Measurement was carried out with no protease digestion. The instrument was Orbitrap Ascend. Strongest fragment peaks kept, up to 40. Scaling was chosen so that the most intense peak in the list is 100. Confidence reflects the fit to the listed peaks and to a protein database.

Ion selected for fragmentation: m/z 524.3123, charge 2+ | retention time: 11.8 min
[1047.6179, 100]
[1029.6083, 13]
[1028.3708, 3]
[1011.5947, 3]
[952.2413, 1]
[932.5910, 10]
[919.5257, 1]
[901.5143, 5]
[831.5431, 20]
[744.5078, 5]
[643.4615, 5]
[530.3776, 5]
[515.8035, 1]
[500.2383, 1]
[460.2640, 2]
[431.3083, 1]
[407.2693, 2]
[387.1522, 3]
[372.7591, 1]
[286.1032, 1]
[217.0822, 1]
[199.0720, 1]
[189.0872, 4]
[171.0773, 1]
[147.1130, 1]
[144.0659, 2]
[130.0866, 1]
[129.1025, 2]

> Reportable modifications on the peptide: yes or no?
None to report.

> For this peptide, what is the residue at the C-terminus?
Lysine, symbol K.

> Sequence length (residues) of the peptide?
Residues: 9.

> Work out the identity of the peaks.
m/z 129.1025: y1-H2O
m/z 130.0866: y1-NH3
m/z 147.1130: y1
m/z 189.0872: a2
m/z 199.0720: b2-H2O
m/z 217.0822: b2
m/z 286.1032: b3-H2O
m/z 372.7591: y6 2+
m/z 387.1522: b4-H2O
m/z 407.2693: y7-H2O 2+
m/z 431.3083: y3
m/z 500.2383: b5-H2O
m/z 515.8035: prec-NH3 2+
m/z 530.3776: y4
m/z 643.4615: y5
m/z 744.5078: y6
m/z 831.5431: y7
m/z 901.5143: b8
m/z 932.5910: y8
m/z 1047.6179: prec

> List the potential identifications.
DTSTIVRKK
Assignment confidence: very high
Alternatives: -

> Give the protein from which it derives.
Striatin (STRN, O43815), residues 262 to 270.

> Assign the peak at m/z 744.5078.
Ion y6 is the peak at m/z 744.5078: the last 6 residues (TIVRKK), charge 1+.

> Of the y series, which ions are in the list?
y1, y3, y4, y5, y6, y7 and y8.

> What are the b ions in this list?
b2 and b8.